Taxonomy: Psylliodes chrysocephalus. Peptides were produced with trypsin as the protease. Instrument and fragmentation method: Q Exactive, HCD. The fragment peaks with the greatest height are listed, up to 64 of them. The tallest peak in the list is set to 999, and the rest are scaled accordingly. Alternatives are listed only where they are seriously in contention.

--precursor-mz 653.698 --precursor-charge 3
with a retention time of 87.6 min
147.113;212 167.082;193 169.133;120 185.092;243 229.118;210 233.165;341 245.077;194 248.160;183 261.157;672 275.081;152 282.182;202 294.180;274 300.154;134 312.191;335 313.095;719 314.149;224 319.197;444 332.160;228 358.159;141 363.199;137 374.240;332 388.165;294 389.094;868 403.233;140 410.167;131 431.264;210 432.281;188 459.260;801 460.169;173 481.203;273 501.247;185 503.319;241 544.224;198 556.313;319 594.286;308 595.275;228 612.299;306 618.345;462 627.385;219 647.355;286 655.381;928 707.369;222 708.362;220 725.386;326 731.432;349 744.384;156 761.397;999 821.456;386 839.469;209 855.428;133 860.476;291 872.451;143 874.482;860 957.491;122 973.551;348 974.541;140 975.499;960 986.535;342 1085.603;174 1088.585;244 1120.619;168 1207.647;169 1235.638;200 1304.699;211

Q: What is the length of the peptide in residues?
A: Peptide length = 17 residues.

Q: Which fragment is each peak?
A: 147.113 -> y1, 261.157 -> y2, 374.240 -> y3, 647.355 -> y5, 761.397 -> y6, 874.482 -> y7, 973.551 -> y8, 1120.619 -> y9, 1207.647 -> y10, 1304.699 -> y11, 312.191 -> b3, 459.260 -> b4, 556.313 -> b5, 655.381 -> b6, 839.469 -> b8, 986.535 -> b9, 1085.603 -> b10, 294.180 -> b3-H2O, 821.456 -> b8-H2O, 431.264 -> a4, 627.385 -> a6, 167.082 -> int. PS-H2O, 185.092 -> int. PS, 275.081 -> int. NC[Carbamidomethyl], 314.149 -> int. PSF-H2O, 332.160 -> int. PSF, 388.165 -> int. LNC[Carbamidomethyl], 501.247 -> int. LNC[Carbamidomethyl]L

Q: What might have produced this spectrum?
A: PTLFPVPSFVLNC[Carbamidomethyl]LLNK
Probability correct: 99%

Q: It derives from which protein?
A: Epimerase family protein SDR39U1 (PSYICH_LOCUS15132, A0A9P0DBH0), residues 256 to 272.

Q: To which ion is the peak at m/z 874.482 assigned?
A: What appears at m/z 874.482 is y7, namely the last 7 residues (LNCLLNK), charge 1+.